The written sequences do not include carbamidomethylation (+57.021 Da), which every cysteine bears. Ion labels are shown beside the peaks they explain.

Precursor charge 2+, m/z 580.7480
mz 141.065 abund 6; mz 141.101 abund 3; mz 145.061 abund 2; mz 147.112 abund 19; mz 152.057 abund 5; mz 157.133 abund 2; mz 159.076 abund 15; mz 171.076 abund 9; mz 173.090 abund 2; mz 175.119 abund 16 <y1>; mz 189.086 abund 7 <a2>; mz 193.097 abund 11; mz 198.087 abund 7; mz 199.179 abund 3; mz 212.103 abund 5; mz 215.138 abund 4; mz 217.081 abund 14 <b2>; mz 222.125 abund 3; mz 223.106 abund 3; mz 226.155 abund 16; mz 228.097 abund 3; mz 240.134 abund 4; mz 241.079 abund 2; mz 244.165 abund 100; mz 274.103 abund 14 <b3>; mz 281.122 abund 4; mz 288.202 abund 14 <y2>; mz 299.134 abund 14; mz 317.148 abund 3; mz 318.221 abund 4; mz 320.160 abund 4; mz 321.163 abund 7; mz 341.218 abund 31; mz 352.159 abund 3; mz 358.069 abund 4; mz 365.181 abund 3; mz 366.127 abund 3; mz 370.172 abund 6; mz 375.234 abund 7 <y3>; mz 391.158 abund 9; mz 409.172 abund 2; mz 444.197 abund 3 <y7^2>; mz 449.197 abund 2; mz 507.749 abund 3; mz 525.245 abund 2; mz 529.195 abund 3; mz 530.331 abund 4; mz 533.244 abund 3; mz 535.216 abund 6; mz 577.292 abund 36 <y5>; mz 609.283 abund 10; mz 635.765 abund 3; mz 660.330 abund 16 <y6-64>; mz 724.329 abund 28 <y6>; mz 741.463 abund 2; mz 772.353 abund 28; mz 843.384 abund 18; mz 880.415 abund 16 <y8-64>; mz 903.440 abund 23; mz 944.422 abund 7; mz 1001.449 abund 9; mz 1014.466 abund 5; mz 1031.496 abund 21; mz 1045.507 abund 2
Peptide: TDGYM[Oxidation]SDSLR
Probability correct: 99%
Could also be: nothing close
Elemental formula: C46H73N13O20S
Calculated mass: 1159.4816 Da
Explained intensity: 27%
Bond coverage: 7 of 9
Protein match: Clustered mitochondria protein homolog (clu-1, P34466)
Location: 324-333

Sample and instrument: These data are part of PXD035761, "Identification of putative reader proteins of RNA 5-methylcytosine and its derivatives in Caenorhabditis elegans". Origin (species): Caenorhabditis elegans. Sample details: material: whole worm lysate, RNA bait pulldown; time: gravid adult; medium: NGM plates with E. coli HB101. Digest: trypsin. Measured on Q Exactive. Multiply charged fragments may be listed at their singly charged m/z, since the data were charge-deconvoluted.